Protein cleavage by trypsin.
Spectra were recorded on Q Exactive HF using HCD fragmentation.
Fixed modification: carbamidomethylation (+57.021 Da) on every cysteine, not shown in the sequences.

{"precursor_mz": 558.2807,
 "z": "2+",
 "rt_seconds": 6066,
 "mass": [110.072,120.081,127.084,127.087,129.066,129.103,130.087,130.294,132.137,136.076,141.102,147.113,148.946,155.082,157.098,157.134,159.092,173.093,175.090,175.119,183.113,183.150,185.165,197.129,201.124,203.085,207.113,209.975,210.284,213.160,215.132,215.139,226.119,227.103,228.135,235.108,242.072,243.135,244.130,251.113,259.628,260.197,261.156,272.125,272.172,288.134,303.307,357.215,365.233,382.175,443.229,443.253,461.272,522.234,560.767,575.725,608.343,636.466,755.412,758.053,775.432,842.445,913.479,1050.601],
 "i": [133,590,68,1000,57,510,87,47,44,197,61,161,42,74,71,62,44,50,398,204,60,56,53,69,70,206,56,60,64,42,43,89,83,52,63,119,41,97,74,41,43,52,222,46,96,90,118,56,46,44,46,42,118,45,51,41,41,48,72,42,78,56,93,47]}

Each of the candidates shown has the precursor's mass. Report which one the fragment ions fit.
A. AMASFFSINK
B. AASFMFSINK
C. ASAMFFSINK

A, peptide AMASFFSINK. Series b and y, matched ions: 8 for A, 4 for B and 5 for C.

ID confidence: secure, 99%
Fragment annotation: 120.08 is F immonium, 129.10 is y1-18, 130.09 is y1-17, 147.11 is y1, 175.09 is a2, 203.09 is b2, 244.13 is y2-17, 261.16 is y2, 357.22 is y3-17, 382.18 is int. SFF, 461.27 is y4, 608.34 is y5, 755.41 is y6, 842.45 is y7, 913.48 is y8